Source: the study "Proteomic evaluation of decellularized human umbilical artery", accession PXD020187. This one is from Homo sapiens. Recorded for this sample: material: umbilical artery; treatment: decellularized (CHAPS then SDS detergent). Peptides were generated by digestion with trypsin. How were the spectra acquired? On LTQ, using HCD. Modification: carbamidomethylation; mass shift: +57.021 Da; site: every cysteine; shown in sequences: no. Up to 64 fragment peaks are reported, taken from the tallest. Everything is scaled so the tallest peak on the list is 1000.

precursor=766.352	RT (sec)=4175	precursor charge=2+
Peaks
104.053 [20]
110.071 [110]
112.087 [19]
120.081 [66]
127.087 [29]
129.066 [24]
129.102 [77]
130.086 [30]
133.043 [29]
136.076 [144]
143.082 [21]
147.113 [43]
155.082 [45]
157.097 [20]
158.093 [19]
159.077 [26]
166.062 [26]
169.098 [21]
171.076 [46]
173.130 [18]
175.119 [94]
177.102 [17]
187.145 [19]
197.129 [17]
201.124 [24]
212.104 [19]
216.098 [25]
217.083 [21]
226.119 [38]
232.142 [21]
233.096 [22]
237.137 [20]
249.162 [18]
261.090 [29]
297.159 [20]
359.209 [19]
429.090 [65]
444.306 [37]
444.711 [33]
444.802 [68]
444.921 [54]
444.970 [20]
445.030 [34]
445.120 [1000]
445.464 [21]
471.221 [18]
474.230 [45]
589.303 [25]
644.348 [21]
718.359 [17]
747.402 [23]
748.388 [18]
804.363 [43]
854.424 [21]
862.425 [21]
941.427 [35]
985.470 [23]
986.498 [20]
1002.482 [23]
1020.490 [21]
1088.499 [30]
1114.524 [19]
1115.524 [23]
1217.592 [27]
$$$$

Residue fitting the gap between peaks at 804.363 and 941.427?
They sit 137.064 apart, and that matches histidine (H) (residue mass 137.059).

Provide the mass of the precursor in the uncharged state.
1530.689 Da [(m/z − 1.00728) × 2].

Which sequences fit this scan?
GASVEFHCAVPSDR, 99%

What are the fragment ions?
- y1, 175.119
- y4, 474.230
- y6, 644.348
- y7, 804.363
- y8, 941.427
- y8++, 471.221
- y9, 1088.499
- b2, 129.066
- b3, 216.098
- y1-NH3, 158.093
- b4-H2O, 297.159
- immonium H, 110.071
- immonium R-NH3, 112.087
- immonium F, 120.081
- immonium C(cam), 133.043